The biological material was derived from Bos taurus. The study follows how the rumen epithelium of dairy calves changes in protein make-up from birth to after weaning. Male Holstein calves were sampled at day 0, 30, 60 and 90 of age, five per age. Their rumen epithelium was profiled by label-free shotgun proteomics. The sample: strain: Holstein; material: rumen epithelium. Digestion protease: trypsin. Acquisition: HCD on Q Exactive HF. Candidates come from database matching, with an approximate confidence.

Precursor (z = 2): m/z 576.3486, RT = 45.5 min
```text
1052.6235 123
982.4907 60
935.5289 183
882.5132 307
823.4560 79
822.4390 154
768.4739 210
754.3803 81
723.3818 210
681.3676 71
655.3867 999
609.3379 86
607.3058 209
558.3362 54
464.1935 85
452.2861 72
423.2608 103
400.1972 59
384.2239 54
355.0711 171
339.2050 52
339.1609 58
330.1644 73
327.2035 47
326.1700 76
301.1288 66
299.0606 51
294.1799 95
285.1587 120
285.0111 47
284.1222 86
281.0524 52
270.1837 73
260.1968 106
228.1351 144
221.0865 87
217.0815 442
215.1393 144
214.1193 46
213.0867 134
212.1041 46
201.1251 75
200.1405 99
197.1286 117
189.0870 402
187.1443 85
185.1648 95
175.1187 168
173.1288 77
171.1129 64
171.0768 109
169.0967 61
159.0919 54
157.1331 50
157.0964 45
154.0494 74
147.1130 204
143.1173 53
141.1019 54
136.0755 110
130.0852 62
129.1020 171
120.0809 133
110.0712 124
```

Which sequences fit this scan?
VGLNLPNIGVR 0.99

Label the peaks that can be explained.
175.1187 -> y1 | 558.3362 -> y5 | 655.3867 -> y6 | 768.4739 -> y7 | 882.5132 -> y8 | 1052.6235 -> y10 | 157.0964 -> b2 | 270.1837 -> b3 | 384.2239 -> b4 | 129.1020 -> a2
Another precursor seems to contribute: SELVNWYLK, charge 2, m/z 576.31; its peaks: 147.1130 -> y1 | 217.0815 -> b2 | 260.1968 -> y2 | 330.1644 -> b3 | 423.2608 -> y3 | 609.3379 -> y4 | 723.3818 -> y5 | 935.5289 -> y7